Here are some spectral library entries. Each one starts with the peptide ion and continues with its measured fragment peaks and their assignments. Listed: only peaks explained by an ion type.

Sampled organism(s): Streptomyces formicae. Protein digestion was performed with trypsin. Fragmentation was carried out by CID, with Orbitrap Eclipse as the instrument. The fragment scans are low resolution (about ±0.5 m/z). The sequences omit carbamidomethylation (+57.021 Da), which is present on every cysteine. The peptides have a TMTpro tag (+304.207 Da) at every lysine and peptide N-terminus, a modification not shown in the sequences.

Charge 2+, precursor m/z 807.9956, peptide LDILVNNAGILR
390.27 / 7 a1
418.33 / 17 b1
533.35 / 78 b2
643.33 / 4 y6
646.41 / 24 b3
757.44 / 18 y7
759.44 / 33 b4
799.46 / 31 parent-18^2+
856.47 / 24 y8
858.61 / 24 b5
969.57 / 32 y9
970.65 / 4 y9 isotope
972.61 / 5 b6
1082.64 / 100 y10
1083.63 / 17 y10 isotope
1086.61 / 6 b7
1157.61 / 10 b8
1197.70 / 63 y11
1198.68 / 12 y11 isotope
1214.72 / 8 b9
1310.74 / 8 b10-17
1327.78 / 16 b10
1440.86 / 14 b11
1441.75 / 4 b11 isotope
Conf.: confident, 99%